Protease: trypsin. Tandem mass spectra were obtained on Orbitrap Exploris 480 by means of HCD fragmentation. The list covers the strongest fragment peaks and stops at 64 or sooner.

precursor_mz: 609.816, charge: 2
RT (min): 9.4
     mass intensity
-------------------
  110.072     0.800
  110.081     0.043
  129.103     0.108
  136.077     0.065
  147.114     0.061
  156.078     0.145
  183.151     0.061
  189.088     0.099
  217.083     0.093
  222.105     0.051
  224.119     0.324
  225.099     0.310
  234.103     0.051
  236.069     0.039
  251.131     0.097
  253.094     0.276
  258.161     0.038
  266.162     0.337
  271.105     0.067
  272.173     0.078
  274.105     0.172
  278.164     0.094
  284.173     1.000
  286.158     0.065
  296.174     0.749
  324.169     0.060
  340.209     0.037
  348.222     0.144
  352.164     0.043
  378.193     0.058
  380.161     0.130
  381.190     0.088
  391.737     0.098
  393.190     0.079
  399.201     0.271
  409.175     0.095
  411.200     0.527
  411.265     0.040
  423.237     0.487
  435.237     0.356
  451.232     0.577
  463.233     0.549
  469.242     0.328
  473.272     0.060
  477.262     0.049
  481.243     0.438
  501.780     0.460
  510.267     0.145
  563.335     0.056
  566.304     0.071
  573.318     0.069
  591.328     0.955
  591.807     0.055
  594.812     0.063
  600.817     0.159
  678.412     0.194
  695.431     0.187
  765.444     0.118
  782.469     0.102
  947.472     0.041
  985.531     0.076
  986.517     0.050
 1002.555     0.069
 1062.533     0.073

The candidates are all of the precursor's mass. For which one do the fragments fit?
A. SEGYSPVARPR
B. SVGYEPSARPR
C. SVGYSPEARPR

A: SEGYSPVARPR.

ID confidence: secure
Ions assigned: y9 2+ = 501.780 | y6-NH3 = 678.412 | y6 = 695.431 | b3 = 274.105 | prec-H2O 2+ = 600.817 | y6 2+ = 348.222 | y7-NH3 = 765.444 | y7 = 782.469 | a2 = 189.088 | y7 2+ = 391.737 | b2 = 217.083 | y2 = 272.173 | y9-NH3 = 985.531 | y10 2+ = 566.304 | y9 = 1002.555 | imm. Y = 136.077 | y8 2+ = 473.272 | b9 = 947.472